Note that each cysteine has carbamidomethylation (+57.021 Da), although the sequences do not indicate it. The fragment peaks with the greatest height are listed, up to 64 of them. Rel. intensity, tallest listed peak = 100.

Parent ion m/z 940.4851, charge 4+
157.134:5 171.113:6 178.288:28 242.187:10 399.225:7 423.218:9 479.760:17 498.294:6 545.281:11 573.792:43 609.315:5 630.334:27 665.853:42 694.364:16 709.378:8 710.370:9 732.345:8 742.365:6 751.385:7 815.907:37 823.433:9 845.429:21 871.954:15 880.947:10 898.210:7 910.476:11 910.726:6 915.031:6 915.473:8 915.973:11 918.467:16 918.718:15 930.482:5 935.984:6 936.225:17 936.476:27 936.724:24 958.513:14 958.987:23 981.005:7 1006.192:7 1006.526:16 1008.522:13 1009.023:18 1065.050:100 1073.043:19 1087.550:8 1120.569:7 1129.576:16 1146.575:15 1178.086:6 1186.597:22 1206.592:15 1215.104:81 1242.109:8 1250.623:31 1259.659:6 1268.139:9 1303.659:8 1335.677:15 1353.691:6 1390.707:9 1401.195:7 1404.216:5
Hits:
1) GHHTDIAIIMGLAGNEPATVDIDSIPGFIRDVEER	good, 90%
Precursor mass error: +10.1 ppm
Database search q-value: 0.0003
Species: Escherichia coli
Measured neutral mass: 3757.911 Da
Order not fixed by the main ion series: G1-A7, P17-A18, I22-D23, G27-R35
Ions assigned: internal GL (171.113), b8^2 (423.218), b9^2 (479.760), b10^2 (545.281), b11^2 (573.792), y10^2 (609.315), b12^2 (630.334), b13^2 (665.853), b14^2 (694.364), y12^2 (709.378), y19^3 (710.370), b7 (732.345), b15^2 (751.385), b16^2 (815.907), y14^2 (823.433), b8 (845.429), y15^2 (880.947), y16^2 (930.482), parent-H2O^4 (935.984), parent-NH3^4 (936.225), parent-NH3^4 iso1 (936.476), parent-NH3^4 iso2 (936.724), b9 (958.513), y17^2 (981.005), y19^2 (1065.050), y9 (1120.569), y20^2 (1129.576), b11 (1146.575), y21-NH3^2 (1178.086), y21^2 (1186.597), b24-NH3^2 (1206.592), b24^2 (1215.104), y23-NH3^2 (1242.109), y23^2 (1250.623), b12 (1259.659), y25^2 (1335.677), y26^2 (1401.195)

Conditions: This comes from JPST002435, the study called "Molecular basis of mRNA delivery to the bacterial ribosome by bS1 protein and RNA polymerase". This one is from Escherichia coli. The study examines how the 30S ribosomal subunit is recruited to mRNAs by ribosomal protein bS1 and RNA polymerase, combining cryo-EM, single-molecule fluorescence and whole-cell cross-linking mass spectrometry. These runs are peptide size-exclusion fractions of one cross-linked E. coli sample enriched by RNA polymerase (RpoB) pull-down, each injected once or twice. Experimental condition: fraction: peptide SEC fraction 5. Digestion protease: trypsin. The instrument was Orbitrap Fusion Lumos, and the fragmentation method was HCD.